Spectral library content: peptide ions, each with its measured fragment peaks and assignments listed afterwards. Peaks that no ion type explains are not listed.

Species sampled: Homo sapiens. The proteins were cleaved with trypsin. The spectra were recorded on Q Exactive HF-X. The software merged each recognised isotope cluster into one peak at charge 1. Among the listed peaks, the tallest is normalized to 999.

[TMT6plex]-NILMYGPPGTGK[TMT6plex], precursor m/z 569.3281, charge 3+
```text
  104.053 <81> [imm. M]
  136.076 <999> [imm. Y]
  155.082 <177> [int GP]
  230.170 <606> [cleaved tag]
  252.134 <56> [int GPP]
  353.182 <78> [int PPGT]
  376.276 <423> [y1]
  429.302 <154> [a2]
  433.297 <242> [y2]
  457.298 <525> [b2]
  534.345 <134> [y3]
  542.386 <50> [a3]
  573.356 <145> [y4-18]
  591.367 <322> [y4]
  670.409 <262> [y5-18]
  673.428 <52> [a4]
  688.420 <757> [y5]
  701.422 <719> [b4]
  785.472 <450> [y6]
  842.494 <54> [y7]
  864.485 <155> [b5]
  921.508 <141> [b6]
```
Conf.: almost certain

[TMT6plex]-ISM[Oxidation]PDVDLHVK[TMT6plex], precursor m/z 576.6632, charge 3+
```text
  110.072 <999> [imm. H]
  230.171 <718> [cleaved tag]
  315.260 <89> [a1]
  343.255 <106> [b1]
  363.247 <62> [y4(2+)]
  376.276 <771> [y1]
  427.183 <56> [int PDVD]
  430.287 <87> [b2]
  475.345 <710> [y2]
  513.325 <106> [b3-64]
  612.405 <509> [y3]
  725.405 <212> [b5-64]
  939.500 <134> [b7-64]
  1003.500 <88> [b7]
  1052.584 <57> [b8-64]
```
Conf.: almost certain

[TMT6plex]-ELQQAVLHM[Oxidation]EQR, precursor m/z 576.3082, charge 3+
```text
  101.071 <268> [imm. Q]
  102.055 <100> [imm. E]
  104.053 <88> [imm. M]
  110.071 <754> [imm. H]
  112.087 <65> [imm. R-17]
  158.092 <82> [y1-17]
  175.119 <382> [y1]
  230.170 <885> [cleaved tag]
  303.177 <226> [y2]
  331.218 <60> [a1]
  359.212 <219> [b1]
  432.224 <96> [y3]
  472.296 <395> [b2]
  515.257 <409> [y4-64]
  579.255 <51> [y4]
  600.356 <999> [b3]
  652.315 <784> [y5-64]
  700.418 <72> [a4]
  716.313 <224> [y5]
  728.414 <341> [b4]
  765.400 <408> [y6-64]
  799.451 <629> [b5]
  864.469 <136> [y7-64]
  898.520 <220> [b6]
  935.505 <54> [y8-64]
  936.508 <56> [y8-64+i]
  1011.602 <53> [b7]
```
Conf.: almost certain

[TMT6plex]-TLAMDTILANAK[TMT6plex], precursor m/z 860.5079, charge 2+
```text
  230.170 <999> [cleaved tag]
  303.223 <87> [a1]
  331.218 <312> [b1]
  376.276 <380> [y1]
  416.307 <50> [a2]
  444.302 <220> [b2]
  447.313 <180> [y2]
  487.346 <37> [a3]
  515.340 <222> [b3]
  561.356 <140> [y3]
  632.393 <198> [y4]
  646.380 <75> [b4]
  745.477 <177> [y5]
  761.404 <324> [b5]
  862.454 <185> [b6]
  947.547 <35> [a7]
  957.530 <59> [b7-18]
  975.542 <61> [b7]
  1074.638 <66> [y8]
  1088.620 <119> [b8]
  1159.660 <65> [b9]
  1205.677 <51> [y9]
  1276.715 <52> [y10]
```
Conf.: almost certain

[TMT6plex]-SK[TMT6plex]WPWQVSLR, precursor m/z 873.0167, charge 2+
```text
  101.071 <62> [imm. Q]
  175.119 <417> [y1]
  230.170 <999> [cleaved tag]
  288.204 <90> [y2]
  317.202 <71> [b1]
  375.235 <56> [y3]
  646.465 <69> [a2]
  674.461 <155> [b2]
  832.545 <151> [a3]
  860.541 <269> [b3]
  885.495 <131> [y7]
  886.499 <146> [y7+i]
  1071.573 <158> [y8]
  1115.678 <101> [a5]
  1143.671 <160> [b5]
  1243.736 <91> [a6]
  1271.731 <400> [b6]
  1439.823 <94> [b8-18]
```
Conf.: almost certain